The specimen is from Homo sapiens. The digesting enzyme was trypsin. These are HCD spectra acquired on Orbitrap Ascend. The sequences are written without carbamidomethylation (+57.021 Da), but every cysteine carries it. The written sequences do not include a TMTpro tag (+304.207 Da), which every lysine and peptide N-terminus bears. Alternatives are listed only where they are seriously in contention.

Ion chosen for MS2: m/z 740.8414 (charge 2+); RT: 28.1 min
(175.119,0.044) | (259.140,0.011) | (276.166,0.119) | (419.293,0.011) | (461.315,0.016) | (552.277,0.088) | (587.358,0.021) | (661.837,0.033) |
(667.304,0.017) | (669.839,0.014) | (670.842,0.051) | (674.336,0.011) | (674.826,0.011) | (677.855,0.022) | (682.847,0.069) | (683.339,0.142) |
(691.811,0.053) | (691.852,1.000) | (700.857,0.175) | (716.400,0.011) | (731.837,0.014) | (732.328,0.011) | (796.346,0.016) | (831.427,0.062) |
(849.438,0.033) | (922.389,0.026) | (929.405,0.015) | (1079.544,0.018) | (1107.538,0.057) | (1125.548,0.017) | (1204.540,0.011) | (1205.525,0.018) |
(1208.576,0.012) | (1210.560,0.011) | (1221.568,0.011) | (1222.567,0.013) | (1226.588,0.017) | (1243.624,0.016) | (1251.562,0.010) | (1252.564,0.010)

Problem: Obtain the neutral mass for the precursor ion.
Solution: A neutral mass of 1479.668 Da follows from (m/z − 1.00728) × 2.

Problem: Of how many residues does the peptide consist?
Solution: Residue count: 9.

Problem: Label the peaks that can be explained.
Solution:
y1: 175.119
y2: 276.166
y4: 552.277
y5: 667.304
y6: 796.346
b1: 461.315
b5: 929.405
b7: 1205.525
y2-NH3: 259.140
y8-H3PO4: 922.389
b3-H3PO4: 587.358
b4-H3PO4: 716.400
b5-H3PO4: 831.427
b7-H3PO4: 1107.538
b8-H3PO4: 1208.576
p-H3PO4(2+): 691.852
p-H2O(2+): 731.837
p-NH3(2+): 732.328

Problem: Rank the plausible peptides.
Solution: {"RGS[Phospho]EDFETR": "almost certain"}

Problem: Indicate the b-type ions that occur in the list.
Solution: b1, b5 and b7.

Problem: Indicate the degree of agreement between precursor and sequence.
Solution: m/z (calc) = 740.8413; error = +0.2 ppm.

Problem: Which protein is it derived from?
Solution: BCLAF1 and THRAP3 family member 3 (BCLAF3, A2AJT9), residues 190 to 198.